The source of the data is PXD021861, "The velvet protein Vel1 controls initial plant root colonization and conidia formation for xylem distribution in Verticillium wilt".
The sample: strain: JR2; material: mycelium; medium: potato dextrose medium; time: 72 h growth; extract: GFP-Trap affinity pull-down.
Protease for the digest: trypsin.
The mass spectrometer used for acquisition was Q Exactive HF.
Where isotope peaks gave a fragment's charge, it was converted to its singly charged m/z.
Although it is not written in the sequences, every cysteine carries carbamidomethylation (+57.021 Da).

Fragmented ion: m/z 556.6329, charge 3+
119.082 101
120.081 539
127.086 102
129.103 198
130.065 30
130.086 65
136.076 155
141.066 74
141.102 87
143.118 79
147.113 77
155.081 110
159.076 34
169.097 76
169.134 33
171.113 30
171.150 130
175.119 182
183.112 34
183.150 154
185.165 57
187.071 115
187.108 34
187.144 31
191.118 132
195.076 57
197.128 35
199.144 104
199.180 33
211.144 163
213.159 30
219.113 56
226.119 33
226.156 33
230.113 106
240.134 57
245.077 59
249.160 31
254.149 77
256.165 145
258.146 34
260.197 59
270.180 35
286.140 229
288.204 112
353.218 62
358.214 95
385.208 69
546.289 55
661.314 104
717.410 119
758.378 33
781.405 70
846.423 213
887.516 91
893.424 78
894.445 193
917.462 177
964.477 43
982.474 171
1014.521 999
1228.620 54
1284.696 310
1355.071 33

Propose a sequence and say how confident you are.
ADVVVGLPAGKDEELR (0.90)

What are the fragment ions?
1014.521: y9
286.140: b3
175.119: y1
917.462: y8
256.165: int. VVG
187.071: b2
288.204: y2
661.314: y5
385.208: b4
546.289: y4
270.180: int. VGL
258.146: a3
159.076: a2
226.119: int. PAG

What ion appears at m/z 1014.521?
The peak at m/z 1014.521 is the ion y9, which here means the last 9 residues (PAGKDEELR), charge 1+.

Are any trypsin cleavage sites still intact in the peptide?
After K11; 1 in total.

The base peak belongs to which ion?
Identity of m/z 1014.521: y9 - the last 9 residues (PAGKDEELR), charge 1+.

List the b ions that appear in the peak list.
b2, b3 and b4.